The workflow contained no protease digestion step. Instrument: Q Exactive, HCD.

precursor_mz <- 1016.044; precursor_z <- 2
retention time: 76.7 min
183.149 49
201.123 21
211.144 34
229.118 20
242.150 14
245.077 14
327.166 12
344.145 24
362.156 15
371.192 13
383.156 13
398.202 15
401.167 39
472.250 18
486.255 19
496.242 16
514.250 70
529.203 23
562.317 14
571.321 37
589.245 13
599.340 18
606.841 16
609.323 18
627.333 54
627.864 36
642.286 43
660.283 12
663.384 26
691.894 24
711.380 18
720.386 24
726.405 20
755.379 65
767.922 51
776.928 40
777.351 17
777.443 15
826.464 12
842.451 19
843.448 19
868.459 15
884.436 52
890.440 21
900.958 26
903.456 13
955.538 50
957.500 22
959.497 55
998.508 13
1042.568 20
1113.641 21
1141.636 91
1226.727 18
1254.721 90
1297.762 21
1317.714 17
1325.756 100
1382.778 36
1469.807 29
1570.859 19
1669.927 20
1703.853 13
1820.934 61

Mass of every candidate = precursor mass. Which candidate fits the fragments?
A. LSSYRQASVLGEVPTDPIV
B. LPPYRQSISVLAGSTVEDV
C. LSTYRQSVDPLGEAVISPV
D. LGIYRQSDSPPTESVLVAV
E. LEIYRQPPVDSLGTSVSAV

Choice B, LPPYRQSISVLAGSTVEDV.

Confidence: very high
Labelled peaks: 1325.756 [b12]; 1141.636 [b10]; 1254.721 [b11]; 1820.934 [y17]; 959.497 [y18 2+]; 955.538 [b8]; 183.149 [a2]; 776.928 [b15-H2O 2+]; 571.321 [b10 2+]; 627.864 [b11 2+]; 1382.778 [b13]; 211.144 [b2]; 1469.807 [b14]; 663.384 [b12 2+]; 344.145 [y3-H2O]; 691.894 [b13 2+]; 957.500 [b18 2+]; 1297.762 [a12]; 201.123 [internal SI]; 890.440 [y9]; 1113.641 [a10]; 726.405 [b14-H2O 2+]; 1042.568 [b9]; 229.118 [internal VE]; 1669.927 [b16]; 1570.859 [b15]; 843.448 [b7 isotope]; 842.451 [b7]; 1226.727 [a11]; 362.156 [y3]; 242.150 [internal LAG]; 245.077 [internal ED]; 562.317 [b10-H2O 2+]; 826.464 [b16-H2O 2+]